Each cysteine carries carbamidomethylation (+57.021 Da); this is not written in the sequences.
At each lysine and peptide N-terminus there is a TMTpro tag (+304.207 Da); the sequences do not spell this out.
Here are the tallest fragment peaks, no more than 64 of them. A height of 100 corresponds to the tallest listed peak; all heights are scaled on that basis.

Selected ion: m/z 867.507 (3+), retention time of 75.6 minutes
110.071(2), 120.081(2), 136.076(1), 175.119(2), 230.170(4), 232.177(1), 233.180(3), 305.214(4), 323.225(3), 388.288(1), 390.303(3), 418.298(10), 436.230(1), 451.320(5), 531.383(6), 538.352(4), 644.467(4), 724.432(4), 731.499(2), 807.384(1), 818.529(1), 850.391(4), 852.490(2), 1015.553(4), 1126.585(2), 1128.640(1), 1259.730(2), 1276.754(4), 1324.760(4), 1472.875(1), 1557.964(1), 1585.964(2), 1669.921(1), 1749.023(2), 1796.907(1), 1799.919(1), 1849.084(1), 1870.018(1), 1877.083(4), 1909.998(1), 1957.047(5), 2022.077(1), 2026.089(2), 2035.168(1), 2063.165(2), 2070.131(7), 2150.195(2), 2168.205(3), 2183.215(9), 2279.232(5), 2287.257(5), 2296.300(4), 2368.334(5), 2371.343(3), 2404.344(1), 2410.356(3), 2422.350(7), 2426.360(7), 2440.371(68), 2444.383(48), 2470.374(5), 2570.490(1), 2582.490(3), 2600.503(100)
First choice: LILSSSSQRPVIYQWSK [confident, 99%]
Formula: C107[13C]14H196N26[15N]4O32
Theoretical neutral mass: 2599.4983 Da
Cleavages seen: 12 of 16
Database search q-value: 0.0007
Protein's organism: Rattus norvegicus
Precursor neutral mass: 2599.499 Da
Cleavage: one end was not made by the enzyme
Stretches of unproven order: S6-R9, P10-V11
Identified fragments:
110.071(2) [?], 120.081(2) [?], 136.076(1) [imm. Y], 175.119(2) [?], 230.170(4) [?], 232.177(1) [?], 233.180(3) [?], 305.214(4) [intact tag], 323.225(3) [?], 388.288(1) [?], 390.303(3) [a1], 418.298(10) [b1], 436.230(1) [?], 451.320(5) [y1], 531.383(6) [b2], 538.352(4) [y2], 644.467(4) [b3], 724.432(4) [y3], 731.499(2) [b4], 807.384(1) [?], 818.529(1) [b5], 850.391(4) [?], 852.490(2) [y4], 1015.553(4) [y5], 1126.585(2) [?], 1128.640(1) [y6], 1259.730(2) [b9-NH3], 1276.754(4) [b9], 1324.760(4) [y8], 1472.875(1) [b11], 1557.964(1) [a12], 1585.964(2) [b12], 1669.921(1) [?], 1749.023(2) [b13], 1796.907(1) [?], 1799.919(1) [?], 1849.084(1) [a14], 1870.018(1) [y13], 1877.083(4) [b14], 1909.998(1) [?], 1957.047(5) [y14], 2022.077(1) [?], 2026.089(2) [?], 2035.168(1) [a15], 2063.165(2) [b15], 2070.131(7) [y15], 2150.195(2) [b16], 2168.205(3) [?], 2183.215(9) [y16], 2279.232(5) [?], 2287.257(5) [?], 2296.300(4) [?], 2368.334(5) [?], 2371.343(3) [?], 2404.344(1) [?], 2410.356(3) [?], 2422.350(7) [?], 2426.360(7) [?], 2440.371(68) [?], 2444.383(48) [?], 2470.374(5) [?], 2570.490(1) [?], 2582.490(3) [?], 2600.503(100) [parent]

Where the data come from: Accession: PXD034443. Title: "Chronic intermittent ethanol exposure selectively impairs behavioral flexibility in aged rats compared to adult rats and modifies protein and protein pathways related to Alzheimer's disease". Source species: Rattus norvegicus. Protease: trypsin. Recorded on Q Exactive HF.